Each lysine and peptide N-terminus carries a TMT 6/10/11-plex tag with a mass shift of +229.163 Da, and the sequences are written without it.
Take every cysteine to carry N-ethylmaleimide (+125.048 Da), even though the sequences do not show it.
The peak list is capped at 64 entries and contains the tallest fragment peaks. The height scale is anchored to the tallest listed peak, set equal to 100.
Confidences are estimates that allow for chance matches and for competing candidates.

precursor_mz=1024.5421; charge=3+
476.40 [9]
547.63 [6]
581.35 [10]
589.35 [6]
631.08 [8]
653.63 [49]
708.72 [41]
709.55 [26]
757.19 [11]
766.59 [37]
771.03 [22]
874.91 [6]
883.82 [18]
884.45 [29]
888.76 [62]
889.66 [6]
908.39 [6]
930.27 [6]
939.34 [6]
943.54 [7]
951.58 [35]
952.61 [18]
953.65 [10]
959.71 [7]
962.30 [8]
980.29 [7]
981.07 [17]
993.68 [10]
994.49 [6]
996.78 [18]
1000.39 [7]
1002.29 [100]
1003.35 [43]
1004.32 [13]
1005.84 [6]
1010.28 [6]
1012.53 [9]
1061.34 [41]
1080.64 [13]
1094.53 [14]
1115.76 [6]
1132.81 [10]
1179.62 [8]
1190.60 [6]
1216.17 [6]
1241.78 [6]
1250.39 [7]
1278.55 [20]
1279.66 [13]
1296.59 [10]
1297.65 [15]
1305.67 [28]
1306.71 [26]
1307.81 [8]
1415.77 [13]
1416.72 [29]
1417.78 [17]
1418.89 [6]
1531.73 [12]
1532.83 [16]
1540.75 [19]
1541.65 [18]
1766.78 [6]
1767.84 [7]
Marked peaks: 476.40 y9 2+; 547.63 b8 2+; 581.35 b3; 653.63 y13 2+; 766.59 y15 2+; 771.03 b12 2+; 874.91 b14-H2O 2+; 883.82 b14 2+; 888.76 y17 2+; 908.39 b6; 939.34 y18 2+; 951.58 y9; 952.61 y9 isotope; 996.78 b17 2+; 1061.34 b18 2+; 1080.64 y10; 1094.53 b8; 1190.60 y12-H2O; 1278.55 b10-H2O; 1279.66 b10-H2O isotope; 1296.59 b10; 1305.67 y13; 1306.71 y13 isotope; 1531.73 y15; 1540.75 b12; 1541.65 b12 isotope; 1766.78 b14; 1767.84 b14 isotope
Peptide: THLPDDEGTTPFPEPGAEPPLTVGLVR [90%]
Modifications: only the fixed ones | Molecular formula: C135[13C]4H216N33[15N]O44 | Matched intensity: 50% | From protein: BLOC-2 complex member HPS6 (Hps6, Q8BLY7) | Protein positions: 710-736 | Measured neutral mass: 3070.604 Da

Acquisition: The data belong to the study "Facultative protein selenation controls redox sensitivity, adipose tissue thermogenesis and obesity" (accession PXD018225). Sample species: Mus musculus. The study developed a mass spectrometric method to detect selenium incorporated into proteins in place of sulfur, focusing on thermogenic adipose tissue in mice. It examined facultative selenocysteine incorporation at cysteine sites such as UCP1 C253 and the effect of dietary selenium supplementation. Proteins were cut into peptides with trypsin. These are CID spectra acquired on LTQ Orbitrap Velos. The fragment scans are low resolution (about ±0.5 m/z).